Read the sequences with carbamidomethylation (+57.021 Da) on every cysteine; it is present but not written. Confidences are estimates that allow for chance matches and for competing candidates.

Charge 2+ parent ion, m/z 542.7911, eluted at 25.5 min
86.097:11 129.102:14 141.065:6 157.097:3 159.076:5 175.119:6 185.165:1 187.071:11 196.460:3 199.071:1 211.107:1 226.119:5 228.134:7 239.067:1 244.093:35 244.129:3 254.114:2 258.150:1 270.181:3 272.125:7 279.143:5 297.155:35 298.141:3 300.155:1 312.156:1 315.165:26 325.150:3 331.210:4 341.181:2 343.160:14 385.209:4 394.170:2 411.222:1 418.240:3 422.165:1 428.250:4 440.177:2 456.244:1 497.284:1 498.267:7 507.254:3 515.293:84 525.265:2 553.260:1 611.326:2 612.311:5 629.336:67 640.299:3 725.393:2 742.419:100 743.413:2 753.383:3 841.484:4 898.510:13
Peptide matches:
* ADGVLNPSGVR (prob. 99%)
PTMs: none
Calculated monoisotopic mass: 1083.5673 Da
Matched intensity: 85%
Bond coverage: 8 of 10
Neutral mass: 1083.568 Da
Annotation: y1 at 175.119; y3 at 331.210; y4 at 418.240; y5 at 515.293; y5^2 at 258.150; y6 at 629.336; y7 at 742.419; y8 at 841.484; y9 at 898.510; b2 at 187.071; b3 at 244.093; b4 at 343.160; b5 at 456.244; y5-H2O at 497.284; y5-NH3 at 498.267; y6-H2O at 611.326; y6-NH3 at 612.311; y7-NH3 at 725.393; b4-H2O at 325.150; b6-NH3 at 553.260; a2 at 159.076; a4 at 315.165; a5 at 428.250; int. GV-CO at 129.102; int. GV at 157.097; int. SGV-H2O at 226.119; int. LN at 228.134; int. SGV at 244.129; int. GVL at 270.181; int. DGV at 272.125; int. PSGV at 341.181; int. DGVL at 385.209; immonium L/I at 86.097

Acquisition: The sample analysed here came from Sordaria macrospora. Conditions of this sample: strain: R19027 (wild type); genotype: wild type; genome: PRJNA391581; material: mycelium; time: 7 days; medium: BMM liquid medium; method: trypsin digestion, pH 8. Protease: trypsin.